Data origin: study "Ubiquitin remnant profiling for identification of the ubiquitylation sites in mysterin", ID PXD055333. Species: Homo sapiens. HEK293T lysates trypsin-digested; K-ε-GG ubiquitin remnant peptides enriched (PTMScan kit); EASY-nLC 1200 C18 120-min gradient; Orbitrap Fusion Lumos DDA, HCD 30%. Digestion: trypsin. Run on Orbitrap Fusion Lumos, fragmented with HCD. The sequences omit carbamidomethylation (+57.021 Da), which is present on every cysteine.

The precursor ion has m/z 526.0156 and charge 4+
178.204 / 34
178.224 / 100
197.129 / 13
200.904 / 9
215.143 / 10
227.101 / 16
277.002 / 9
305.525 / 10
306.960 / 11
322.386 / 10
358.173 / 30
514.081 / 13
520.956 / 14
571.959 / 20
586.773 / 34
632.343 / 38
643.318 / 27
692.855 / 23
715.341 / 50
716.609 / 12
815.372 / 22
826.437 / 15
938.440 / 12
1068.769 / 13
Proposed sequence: [-17.0265]-QLYSK[+114.0429]VINDKHDDVMAK (confidence 90%)
PTMs: cyclisation to pyroglutamate on the N-terminus and a diglycine remnant of ubiquitin on K5
Chemical formula: C91H145N25O30S
Theoretical neutral mass: 2100.0310 Da
Precursor error: +1.1 ppm
Backbone bonds with an ion: 5 of 16
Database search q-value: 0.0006
Protein match: 26S proteasome non-ATPase regulatory subunit 1 (PSMD1, Q99460)
Position in protein: 711-727
Protein's organism: Homo sapiens
Labelled peaks: 815.372 -> y7 | 586.773 -> y10^2+ | 643.318 -> y11^2+ | 692.855 -> y12^2+ | 571.959 -> y14^3+ | 197.129 -> a2 | 358.173 -> internal NDK